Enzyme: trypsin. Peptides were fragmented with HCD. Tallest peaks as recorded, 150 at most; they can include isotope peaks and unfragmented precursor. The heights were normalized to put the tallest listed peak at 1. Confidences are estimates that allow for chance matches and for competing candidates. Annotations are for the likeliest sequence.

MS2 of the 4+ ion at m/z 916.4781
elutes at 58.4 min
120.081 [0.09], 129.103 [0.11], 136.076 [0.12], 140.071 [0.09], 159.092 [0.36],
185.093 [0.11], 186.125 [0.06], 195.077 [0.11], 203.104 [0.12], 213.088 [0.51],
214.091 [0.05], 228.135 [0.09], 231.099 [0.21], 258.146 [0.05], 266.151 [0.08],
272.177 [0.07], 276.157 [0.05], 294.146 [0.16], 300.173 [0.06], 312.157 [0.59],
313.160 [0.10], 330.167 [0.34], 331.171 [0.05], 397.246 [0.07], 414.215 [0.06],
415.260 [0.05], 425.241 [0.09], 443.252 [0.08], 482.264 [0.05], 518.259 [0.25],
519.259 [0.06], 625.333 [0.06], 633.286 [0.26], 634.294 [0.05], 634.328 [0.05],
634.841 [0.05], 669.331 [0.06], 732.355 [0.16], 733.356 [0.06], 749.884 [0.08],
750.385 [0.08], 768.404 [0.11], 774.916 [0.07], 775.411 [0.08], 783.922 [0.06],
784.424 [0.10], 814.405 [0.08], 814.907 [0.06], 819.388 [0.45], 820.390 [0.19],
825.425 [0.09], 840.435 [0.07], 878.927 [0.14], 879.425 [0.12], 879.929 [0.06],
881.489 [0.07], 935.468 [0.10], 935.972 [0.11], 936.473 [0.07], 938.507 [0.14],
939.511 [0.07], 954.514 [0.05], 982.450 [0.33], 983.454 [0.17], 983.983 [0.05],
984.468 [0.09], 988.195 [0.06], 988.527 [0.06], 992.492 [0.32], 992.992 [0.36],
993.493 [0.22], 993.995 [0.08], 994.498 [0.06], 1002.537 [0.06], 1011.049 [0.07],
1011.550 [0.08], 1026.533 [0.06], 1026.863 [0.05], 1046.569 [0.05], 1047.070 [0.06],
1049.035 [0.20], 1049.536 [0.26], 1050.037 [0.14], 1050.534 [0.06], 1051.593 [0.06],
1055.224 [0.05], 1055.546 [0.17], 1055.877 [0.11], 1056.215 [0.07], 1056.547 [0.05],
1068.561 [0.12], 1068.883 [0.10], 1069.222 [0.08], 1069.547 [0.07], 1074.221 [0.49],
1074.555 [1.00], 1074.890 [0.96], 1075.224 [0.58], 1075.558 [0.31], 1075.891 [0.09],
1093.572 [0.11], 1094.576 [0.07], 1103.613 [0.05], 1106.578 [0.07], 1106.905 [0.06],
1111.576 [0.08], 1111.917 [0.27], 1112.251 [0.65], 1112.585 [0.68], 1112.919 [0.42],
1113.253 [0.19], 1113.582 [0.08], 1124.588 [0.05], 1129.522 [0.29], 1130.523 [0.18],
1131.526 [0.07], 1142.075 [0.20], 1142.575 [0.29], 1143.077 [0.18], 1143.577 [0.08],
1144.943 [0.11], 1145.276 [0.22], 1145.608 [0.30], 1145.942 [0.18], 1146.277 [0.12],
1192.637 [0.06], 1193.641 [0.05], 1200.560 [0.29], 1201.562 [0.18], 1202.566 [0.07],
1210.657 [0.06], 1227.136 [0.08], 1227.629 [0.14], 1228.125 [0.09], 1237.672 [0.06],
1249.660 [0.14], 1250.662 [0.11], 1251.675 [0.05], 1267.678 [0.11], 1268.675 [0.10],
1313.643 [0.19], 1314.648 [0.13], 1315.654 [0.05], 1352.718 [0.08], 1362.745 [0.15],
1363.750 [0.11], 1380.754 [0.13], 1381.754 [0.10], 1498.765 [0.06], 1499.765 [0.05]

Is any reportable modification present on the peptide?
None.

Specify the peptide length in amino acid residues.
33 amino acid residues.

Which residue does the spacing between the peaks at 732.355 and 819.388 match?
Gap 87.033: serine (S), residue mass 87.032.

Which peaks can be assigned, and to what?
y2 at 276.157, y4 at 518.259, y5 at 633.286, y6 at 732.355, y7 at 819.388, y8 at 982.450, y9 at 1129.522, y10 at 1200.560, y11 at 1313.643, y13 at 1498.765, y13^2 at 749.884, y14^2 at 814.405, y15^2 at 878.927, y16^2 at 935.468, y17^2 at 992.492, y18^2 at 1049.035, y19^2 at 1142.075, y21^2 at 1227.136, y29^3 at 1074.221, y30^3 at 1111.917, y31^3 at 1144.943, b2 at 231.099, b3 at 330.167, b4 at 443.252, b11 at 1111.576, b12 at 1210.657, b13 at 1267.678, b14 at 1380.754, b15^2 at 783.922, y1-H2O at 129.103, y2-H2O at 258.146, y17-NH3^2 at 983.983, b2-H2O at 213.088, b3-H2O at 312.157, b4-H2O at 425.241, b5-H2O at 482.264, b11-H2O at 1093.572, b12-H2O at 1192.637, b13-H2O at 1249.660, b13-H2O^2 at 625.333, b14-H2O at 1362.745, b15-H2O^2 at 774.916, b15-NH3^2 at 775.411, a2 at 203.104, a4 at 415.260, int(GK) at 186.125, int(LN) at 228.135, int(IW-CO) at 272.177, int(IW) at 300.173, int(WLN) at 414.215, immonium F at 120.081, immonium Y at 136.076, immonium W at 159.092, b2-H2O iso1 at 214.091, b3-H2O iso1 at 313.160, b3 iso1 at 331.171, y4 iso1 at 519.259, y5 iso1 at 634.294, y6 iso1 at 733.356, y13^2 iso1 at 750.385, b15^2 iso1 at 784.424, y14^2 iso1 at 814.907, y7 iso1 at 820.390, y15^2 iso1 at 879.425, y15^2 iso2 at 879.929, y16^2 iso1 at 935.972, y16^2 iso2 at 936.473, y8 iso1 at 983.454, y17^2 iso1 at 992.992, y17^2 iso2 at 993.493, y17^2 iso3 at 993.995, y18^2 iso1 at 1049.536, y18^2 iso2 at 1050.037, y18^2 iso3 at 1050.534, y29^3 iso1 at 1074.555, y29^3 iso2 at 1074.890, y29^3 iso3 at 1075.224, b11-H2O iso1 at 1094.576, y30^3 iso1 at 1112.251, y30^3 iso2 at 1112.585, y30^3 iso3 at 1112.919, y9 iso1 at 1130.523, y9 iso2 at 1131.526, y19^2 iso1 at 1142.575, y19^2 iso2 at 1143.077, y19^2 iso3 at 1143.577, y31^3 iso1 at 1145.276, y31^3 iso2 at 1145.608, y31^3 iso3 at 1145.942, b12-H2O iso1 at 1193.641, y10 iso1 at 1201.562, y10 iso2 at 1202.566, y21^2 iso1 at 1227.629, y21^2 iso2 at 1228.125, b13-H2O iso1 at 1250.662, b13-H2O iso2 at 1251.675, b13 iso1 at 1268.675, y11 iso1 at 1314.648, y11 iso2 at 1315.654, b14-H2O iso1 at 1363.750, b14 iso1 at 1381.754, y13 iso1 at 1499.765

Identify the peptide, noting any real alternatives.
ETVLGSDRPGVVGIWLNLEEGKLAFYSVDNQEK - 99%

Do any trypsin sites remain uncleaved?
n = 1; after K22.

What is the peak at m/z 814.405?
Ion: y14^2. m/z: 814.405. Corresponds to the last 14 residues (EGKLAFYSVDNQEK), charge 2+.